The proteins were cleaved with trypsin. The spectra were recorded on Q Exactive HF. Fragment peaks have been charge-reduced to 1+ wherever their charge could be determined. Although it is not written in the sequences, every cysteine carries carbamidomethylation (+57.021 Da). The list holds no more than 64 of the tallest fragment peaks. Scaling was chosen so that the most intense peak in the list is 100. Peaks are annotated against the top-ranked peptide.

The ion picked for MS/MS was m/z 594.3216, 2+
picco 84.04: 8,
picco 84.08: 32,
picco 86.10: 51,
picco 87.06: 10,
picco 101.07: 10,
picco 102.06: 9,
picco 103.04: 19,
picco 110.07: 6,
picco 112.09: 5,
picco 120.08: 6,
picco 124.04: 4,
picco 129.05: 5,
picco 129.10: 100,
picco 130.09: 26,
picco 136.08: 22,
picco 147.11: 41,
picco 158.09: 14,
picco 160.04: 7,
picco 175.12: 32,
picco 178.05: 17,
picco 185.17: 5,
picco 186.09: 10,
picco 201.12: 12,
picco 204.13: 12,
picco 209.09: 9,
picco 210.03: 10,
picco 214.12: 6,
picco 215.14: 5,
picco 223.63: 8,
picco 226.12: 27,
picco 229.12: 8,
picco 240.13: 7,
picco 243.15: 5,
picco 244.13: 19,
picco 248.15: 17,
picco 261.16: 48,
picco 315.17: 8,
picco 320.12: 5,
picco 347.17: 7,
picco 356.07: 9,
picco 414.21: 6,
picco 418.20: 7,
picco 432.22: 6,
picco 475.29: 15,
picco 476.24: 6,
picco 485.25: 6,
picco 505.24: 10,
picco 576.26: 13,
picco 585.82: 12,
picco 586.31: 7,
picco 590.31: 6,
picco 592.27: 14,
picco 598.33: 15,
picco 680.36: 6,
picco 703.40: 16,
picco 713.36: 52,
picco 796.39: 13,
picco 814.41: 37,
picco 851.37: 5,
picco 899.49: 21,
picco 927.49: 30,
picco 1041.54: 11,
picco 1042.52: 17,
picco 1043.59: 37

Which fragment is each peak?
mz,ion
147.11,y1+
261.16,y2+
475.29,y4+
590.31,y5+
703.40,y6+
414.21,b3+
485.25,b4+
598.33,b5+
713.36,b6+
814.41,b7+
927.49,b8+
1041.54,b9+
129.10,y1-H2O+
130.09,y1-NH3+
243.15,y2-H2O+
244.13,y2-NH3+
796.39,b7-H2O+
899.49,a8+
84.04,imm. E-H2O
84.08,imm. K-NH3
86.10,imm. L/I
87.06,imm. N
101.07,imm. Q
102.06,imm. E
112.09,imm. R-NH3

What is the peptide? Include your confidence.
RQEAIDTLNK - confident, 99%

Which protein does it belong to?
1-acyl-sn-glycerol-3-phosphate acyltransferase (SLC1, P33333, Saccharomyces cerevisiae), residues 130 to 139.

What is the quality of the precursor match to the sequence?
Expected m/z 594.3226; deviation -1.6 ppm.

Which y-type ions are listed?
y1, y2, y4, y5 and y6.